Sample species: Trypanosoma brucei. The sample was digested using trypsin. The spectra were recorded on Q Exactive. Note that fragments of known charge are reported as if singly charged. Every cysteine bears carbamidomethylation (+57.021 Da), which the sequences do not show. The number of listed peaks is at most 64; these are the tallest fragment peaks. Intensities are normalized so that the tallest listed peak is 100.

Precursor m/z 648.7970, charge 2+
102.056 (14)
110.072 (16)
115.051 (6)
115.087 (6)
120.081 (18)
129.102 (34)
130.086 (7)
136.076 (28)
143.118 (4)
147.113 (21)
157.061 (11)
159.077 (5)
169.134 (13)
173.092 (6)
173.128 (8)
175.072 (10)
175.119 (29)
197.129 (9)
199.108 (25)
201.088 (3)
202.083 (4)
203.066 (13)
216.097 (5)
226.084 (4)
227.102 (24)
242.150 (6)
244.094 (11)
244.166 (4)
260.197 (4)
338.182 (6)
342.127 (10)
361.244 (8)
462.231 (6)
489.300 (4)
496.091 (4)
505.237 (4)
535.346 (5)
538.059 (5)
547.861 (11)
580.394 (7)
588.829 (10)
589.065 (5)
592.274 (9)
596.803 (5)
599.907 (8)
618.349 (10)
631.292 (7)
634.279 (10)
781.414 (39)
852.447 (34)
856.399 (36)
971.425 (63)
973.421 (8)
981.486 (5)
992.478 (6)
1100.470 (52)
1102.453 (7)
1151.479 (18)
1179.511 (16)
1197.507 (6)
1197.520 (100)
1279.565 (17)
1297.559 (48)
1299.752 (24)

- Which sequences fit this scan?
  * VPEN[Deamidated]GTCTVYR (99%)

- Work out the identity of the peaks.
  E immonium = 102.056 | Y immonium = 136.076 | a2 = 169.134 | y1 = 175.119 | b2 = 197.129 | y2 = 338.182 | PEN[Deamidated] internal = 342.127 | y7 = 856.399 | y8 = 971.425 | y9 = 1100.470 | y10-H2O = 1179.511 | y10 = 1197.520

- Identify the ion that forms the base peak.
  mz=1197.520; ion=y10; description=the last 10 residues (PENGTCTVYR), charge 1+

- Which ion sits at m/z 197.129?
  The ion b2 gives the peak at m/z 197.129; it corresponds to the first 2 residues (VP), charge 1+.